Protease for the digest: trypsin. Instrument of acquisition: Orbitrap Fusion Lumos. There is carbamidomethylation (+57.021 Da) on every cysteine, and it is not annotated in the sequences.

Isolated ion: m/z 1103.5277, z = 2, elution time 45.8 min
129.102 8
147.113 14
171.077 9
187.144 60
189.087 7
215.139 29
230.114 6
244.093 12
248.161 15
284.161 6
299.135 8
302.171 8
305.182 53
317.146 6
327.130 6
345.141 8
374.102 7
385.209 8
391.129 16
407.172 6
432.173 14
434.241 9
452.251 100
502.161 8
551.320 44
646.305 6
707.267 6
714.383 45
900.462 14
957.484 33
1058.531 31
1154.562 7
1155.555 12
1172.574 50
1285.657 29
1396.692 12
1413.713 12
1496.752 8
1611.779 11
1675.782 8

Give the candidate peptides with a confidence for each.
TISTQDM[+15.9949]QLNTGWYVFGTK (confidence 0.99)

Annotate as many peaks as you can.
y1-H2O = 129.102, y1 = 147.113, ST-H2O internal = 171.077, a2 = 187.144, ST internal = 189.087, b2 = 215.139, TQ internal = 230.114, QD internal = 244.093, y2 = 248.161, b3-H2O = 284.161, STQ-H2O internal = 299.135, b3 = 302.171, y3 = 305.182, STQ internal = 317.146, TQD-H2O internal = 327.130, TQD internal = 345.141, b4-H2O = 385.209, QDM[+15.9949] internal = 391.129, GWY internal = 407.172, STQD internal = 432.173, y4-H2O = 434.241, y4 = 452.251, y5 = 551.320, b6 = 646.305, y6 = 714.383, y7 = 900.462, y8 = 957.484, y9 = 1058.531, y10-H2O = 1154.562, y10-NH3 = 1155.555, y10 = 1172.574, y11 = 1285.657, y12-NH3 = 1396.692, y12 = 1413.713, y13-CH4SO = 1496.752, y14-CH4SO = 1611.779, y14 = 1675.782

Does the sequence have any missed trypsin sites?
None present.

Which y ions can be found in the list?
y1, y2, y3, y4, y5, y6, y7, y8, y9, y10, y11, y12 and y14.

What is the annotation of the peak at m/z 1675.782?
m/z 1675.782 is y14: the last 14 residues (DMQLNTGWYVFGTK), charge 1+.